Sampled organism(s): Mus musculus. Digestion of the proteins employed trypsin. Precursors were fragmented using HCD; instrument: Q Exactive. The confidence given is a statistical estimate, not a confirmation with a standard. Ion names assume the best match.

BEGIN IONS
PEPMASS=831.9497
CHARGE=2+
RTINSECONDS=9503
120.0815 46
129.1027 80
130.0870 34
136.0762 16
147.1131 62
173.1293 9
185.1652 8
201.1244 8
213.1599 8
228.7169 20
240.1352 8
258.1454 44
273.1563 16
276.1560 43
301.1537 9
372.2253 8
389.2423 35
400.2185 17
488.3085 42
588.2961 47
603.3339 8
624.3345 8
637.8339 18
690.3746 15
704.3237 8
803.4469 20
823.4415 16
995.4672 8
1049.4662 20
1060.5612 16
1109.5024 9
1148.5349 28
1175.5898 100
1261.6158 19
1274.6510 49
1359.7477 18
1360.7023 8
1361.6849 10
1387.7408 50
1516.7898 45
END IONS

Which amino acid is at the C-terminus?
It is lysine (K).

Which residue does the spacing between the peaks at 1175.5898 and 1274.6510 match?
Peak-to-peak difference 99.0612; matches valine (V), residue mass 99.0684.

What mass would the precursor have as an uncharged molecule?
Mass (neutral) 1661.885 Da, computed as (m/z − 1.00728) × 2.

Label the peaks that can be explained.
147.1131 is y1, 276.1560 is y2, 389.2423 is y3, 488.3085 is y4, 603.3339 is y5, 201.1244 is b2, 690.3746 is b5, 803.4469 is b6, 1060.5612 is b8, 1175.5898 is b9, 588.2961 is b9++, 1274.6510 is b10, 637.8339 is b10++, 1387.7408 is b11, 1516.7898 is b12, 129.1027 is y1-H2O, 130.0870 is y1-NH3, 258.1454 is y2-H2O, 173.1293 is a2, 1359.7477 is a11, 823.4415 is precursor-NH3++, 185.1652 is internal VL-CO, 213.1599 is internal VL, 120.0815 is Imm-F

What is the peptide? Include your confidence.
* SLRWFLQEDVLEK: 99%

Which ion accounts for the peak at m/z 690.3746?
The identity of the m/z 690.3746 peak is b5: the first 5 residues (SLRWF), charge 1+.